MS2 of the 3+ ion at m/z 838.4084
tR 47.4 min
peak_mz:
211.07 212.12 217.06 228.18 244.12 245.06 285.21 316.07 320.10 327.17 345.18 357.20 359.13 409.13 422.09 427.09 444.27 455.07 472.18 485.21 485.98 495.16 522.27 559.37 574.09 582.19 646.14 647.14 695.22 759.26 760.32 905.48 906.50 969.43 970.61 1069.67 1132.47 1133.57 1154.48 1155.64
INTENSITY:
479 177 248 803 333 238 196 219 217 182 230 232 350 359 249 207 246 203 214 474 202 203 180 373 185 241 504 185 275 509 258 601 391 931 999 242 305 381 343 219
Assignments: {"y3 +M[Oxidation]QK": 422.09, "y4 +H": 559.37, "y5 +S": 646.14, "y6 +L": 759.26, "y8 +PI": 969.43, "y8^2": 485.21, "y9 +Y": 1132.47, "b2 +LN": 228.18, "b3 +E": 357.20, "b4 +D": 472.18, "b2-17": 211.07, "b4-17": 455.07, "y5 isotope": 647.14, "y6 isotope": 760.32}
Likeliest peptide: LNEDFGVQTDVYYPILSHM[Oxidation]QK - very likely
Mass error: +3.6 ppm | Intensity explained: 43% | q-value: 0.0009 | Organism: Bacillus subtilis | Precursor neutral mass: 2512.203 Da | Residues the ladder does not order: L1-N2, F5-Y12, P14-I15, M19-K21

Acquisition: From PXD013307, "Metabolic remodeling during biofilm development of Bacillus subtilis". The sample originates from Bacillus subtilis subsp. subtilis NCIB 3610 = ATCC 6051 = DSM 10. Experimental condition: strain: NCIB 3610; material: pellicle biofilm cells; time: 32 h. The protease here was trypsin. The fragmentation method was HCD. Fragment tolerance: 0.5 m/z.